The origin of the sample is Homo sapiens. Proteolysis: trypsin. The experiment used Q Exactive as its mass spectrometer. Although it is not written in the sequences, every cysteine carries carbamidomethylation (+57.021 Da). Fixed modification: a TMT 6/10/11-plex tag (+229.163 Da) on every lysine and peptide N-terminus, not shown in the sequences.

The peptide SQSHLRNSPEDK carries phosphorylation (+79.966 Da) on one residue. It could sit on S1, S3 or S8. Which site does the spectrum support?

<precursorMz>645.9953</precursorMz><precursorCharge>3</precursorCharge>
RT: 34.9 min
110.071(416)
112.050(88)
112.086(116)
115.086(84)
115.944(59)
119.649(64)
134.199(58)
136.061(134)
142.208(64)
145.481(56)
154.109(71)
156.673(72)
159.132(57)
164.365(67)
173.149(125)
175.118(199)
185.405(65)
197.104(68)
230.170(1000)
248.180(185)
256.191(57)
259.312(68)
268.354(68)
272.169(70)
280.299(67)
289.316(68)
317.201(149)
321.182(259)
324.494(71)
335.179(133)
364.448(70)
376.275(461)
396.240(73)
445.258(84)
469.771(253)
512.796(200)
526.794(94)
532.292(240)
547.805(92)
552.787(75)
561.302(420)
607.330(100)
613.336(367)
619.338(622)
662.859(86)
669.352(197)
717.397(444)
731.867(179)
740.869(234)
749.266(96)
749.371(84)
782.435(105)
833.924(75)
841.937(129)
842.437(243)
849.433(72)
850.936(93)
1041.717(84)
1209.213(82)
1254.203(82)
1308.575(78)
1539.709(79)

b6^2 at 469.771, b3 at 532.292 and b4 at 669.352 can be matched with the modification on S8, but not with it on S3. With the modification on S8 there is a fit to b6^2 at 469.771, b3 at 532.292 and b4 at 669.352; with it on S1 there is not. It sits on S8: SQSHLRNS[Phospho]PEDK.

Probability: 99%
Assigned peaks: [(230.170, "tag ion"), (376.275, "y1"), (717.397, "y4"), (561.302, "b8-98^2"), (110.071, "imm(H)"), (613.336, "p-98^3"), (469.771, "b6^2"), (532.292, "b3"), (669.352, "b4"), (731.867, "b11-98^2"), (317.201, "b1"), (335.179, "b4^2"), (112.086, "imm(R-17)"), (782.435, "b5"), (526.794, "b7^2"), (445.258, "b2")]